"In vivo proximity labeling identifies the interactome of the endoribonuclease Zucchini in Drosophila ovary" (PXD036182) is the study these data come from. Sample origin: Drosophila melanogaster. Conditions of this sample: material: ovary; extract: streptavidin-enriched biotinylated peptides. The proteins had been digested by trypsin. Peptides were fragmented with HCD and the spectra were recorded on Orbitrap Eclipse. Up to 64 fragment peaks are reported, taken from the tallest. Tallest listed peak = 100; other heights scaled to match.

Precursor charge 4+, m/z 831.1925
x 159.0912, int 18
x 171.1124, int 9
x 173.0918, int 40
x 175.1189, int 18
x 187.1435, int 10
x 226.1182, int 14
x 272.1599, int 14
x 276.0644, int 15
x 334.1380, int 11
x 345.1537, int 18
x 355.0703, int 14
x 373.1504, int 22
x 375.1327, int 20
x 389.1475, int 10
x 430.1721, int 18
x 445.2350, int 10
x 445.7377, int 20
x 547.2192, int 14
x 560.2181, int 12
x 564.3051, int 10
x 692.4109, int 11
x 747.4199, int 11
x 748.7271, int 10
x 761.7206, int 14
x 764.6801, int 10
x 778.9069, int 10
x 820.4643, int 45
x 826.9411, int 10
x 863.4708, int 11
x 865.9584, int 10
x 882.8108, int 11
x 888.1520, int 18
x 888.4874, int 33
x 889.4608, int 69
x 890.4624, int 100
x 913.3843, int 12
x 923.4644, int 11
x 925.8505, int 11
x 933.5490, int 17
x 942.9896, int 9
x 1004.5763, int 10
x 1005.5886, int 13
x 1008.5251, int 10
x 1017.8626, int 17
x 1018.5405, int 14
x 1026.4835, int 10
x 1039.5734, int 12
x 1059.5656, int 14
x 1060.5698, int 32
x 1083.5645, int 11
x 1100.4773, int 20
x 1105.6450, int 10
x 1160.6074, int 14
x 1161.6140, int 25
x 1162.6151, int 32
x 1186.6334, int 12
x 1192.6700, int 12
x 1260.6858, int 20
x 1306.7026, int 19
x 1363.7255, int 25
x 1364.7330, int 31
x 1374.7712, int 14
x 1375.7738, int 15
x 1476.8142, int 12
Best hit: TAVC[+57.0215]DIPPRGLKMSATFIGNSTAIQELFKR [90%]
Molecular formula: C146H241N41O43S2
Monoisotopic mass: 3320.7373 Da
Mass error: +1.1 ppm
Intensity explained: 39%
Bonds covered: 14 of 29
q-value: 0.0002
Assigned peaks: 173.0918 (b2); 175.1189 (y1); 272.1599 (b3); 375.1327 (VC[+57.0215]D internal); 389.1475 (C[+57.0215]DI internal); 547.2192 (b5); 692.4109 (y5); 820.4643 (y6); 826.9411 (prec-NH3^4); 888.1520 (y24^3); 888.4874 (y24^3+i); 923.4644 (b17^2); 925.8505 (y25^3); 933.5490 (y7); 1004.5763 (y8); 1005.5886 (y8+i); 1008.5251 (b19^2); 1105.6450 (y9); 1162.6151 (b11-H2O); 1192.6700 (y10); 1306.7026 (y11); 1363.7255 (y12); 1364.7330 (y12+i); 1476.8142 (y13)